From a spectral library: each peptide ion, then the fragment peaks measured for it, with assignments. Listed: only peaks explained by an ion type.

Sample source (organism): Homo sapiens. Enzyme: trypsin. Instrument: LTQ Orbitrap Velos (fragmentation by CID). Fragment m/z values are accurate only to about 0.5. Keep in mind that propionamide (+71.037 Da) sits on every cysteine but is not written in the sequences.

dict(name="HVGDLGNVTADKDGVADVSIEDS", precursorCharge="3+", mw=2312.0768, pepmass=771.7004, productMz=np.array([463.37, 550.26, 551.45, 649.47, 650.30, 739.96, 792.48, 833.23, 835.61, 836.70, 882.75, 926.09, 964.77, 965.67, 982.83, 991.73, 1047.29]), intensity=np.array([3, 15, 2, 11, 3, 26, 5, 24, 11, 4, 100, 17, 5, 2, 34, 2, 30]), assignment=["y4", "y5", "y5 isotope", "y6", "y6 isotope", "b15++", "b8", "b17++", "y8", "y8 isotope", "b18++", "b19++", "b10", "b10 isotope", "b20++", "y10", "b21++"])
Assignment confidence: very strong

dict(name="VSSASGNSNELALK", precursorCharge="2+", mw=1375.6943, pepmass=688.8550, productMz=np.array([260.33, 313.32, 331.25, 432.14, 444.37, 471.30, 472.31, 489.34, 573.44, 586.94, 679.99, 774.64, 888.64, 945.69, 1032.68, 1033.63, 1117.72, 1190.73, 1230.78]), intensity=np.array([10, 9, 18, 15, 18, 59, 10, 10, 15, 100, 91, 18, 15, 57, 24, 17, 11, 10, 13]), assignment=["y2", "y3-H2O", "y3", "b5", "y4", "b6-H2O", "b6-H2O isotope", "b6", "y5", "y12-H2O++", "p-H2O++", "y7", "y8", "y9", "y10", "y10 isotope", "b12", "y12", "b13"])
Assignment confidence: very strong

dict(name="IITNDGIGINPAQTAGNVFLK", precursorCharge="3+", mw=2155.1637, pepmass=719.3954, productMz=np.array([407.50, 489.45, 506.58, 554.98, 573.36, 590.68, 677.58, 678.54, 706.68, 727.63, 748.64, 875.72, 879.68, 897.72, 898.62, 959.69, 977.86, 1006.00, 1011.80, 1012.74, 1179.90]), intensity=np.array([16, 33, 17, 28, 75, 29, 100, 35, 44, 11, 49, 15, 12, 36, 24, 10, 37, 47, 55, 15, 23]), assignment=["y3", "y4-NH3 or y9++", "y4 or b10++", "b11++", "y11++", "b12++", "y6", "y6 isotope", "y14-H2O++", "b7", "y7", "b18++", "b9-H2O", "b9", "b9 isotope", "y9-H2O", "y9", "b20++", "b10", "b10 isotope", "b12"])
Assignment confidence: very strong

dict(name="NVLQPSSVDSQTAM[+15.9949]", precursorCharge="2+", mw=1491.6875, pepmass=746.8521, productMz=np.array([214.07, 237.09, 309.37, 327.26, 338.20, 455.38, 553.44, 639.29, 668.51, 726.38, 738.13, 767.40, 808.52, 825.51, 826.51, 1020.40, 1038.49, 1039.59, 1155.77, 1156.76, 1166.50, 1256.75, 1309.75, 1327.84, 1328.65]), intensity=np.array([4, 3, 3, 31, 8, 36, 6, 7, 24, 9, 18, 7, 4, 22, 4, 12, 100, 16, 12, 6, 32, 3, 4, 18, 3]), assignment=["b2", "y2", "b3-H2O", "b3", "y3", "b4", "y5", "b6", "y6", "b7", "p-H2O++", "y7", "b8-NH3", "b8", "b8 isotope", "y10-H2O", "y10", "y10 isotope", "b11", "b11 isotope", "y11", "b12", "b13-H2O", "b13", "b13 isotope"])
Assignment confidence: very strong

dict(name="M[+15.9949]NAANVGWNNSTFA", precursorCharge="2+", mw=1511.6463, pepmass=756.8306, productMz=np.array([237.26, 404.39, 518.40, 600.24, 617.36, 653.35, 747.93, 860.53, 861.69, 896.59, 897.52, 974.72, 995.81, 996.80, 1109.55, 1276.74]), intensity=np.array([15, 22, 36, 72, 92, 36, 47, 41, 17, 100, 43, 26, 43, 33, 37, 27]), assignment=["y2", "b4", "b5", "b6-NH3", "b6", "y6", "p-H2O++", "b8", "b8 isotope", "y8", "y8 isotope", "b9", "y9", "y9 isotope", "y10", "b12"])
Assignment confidence: very strong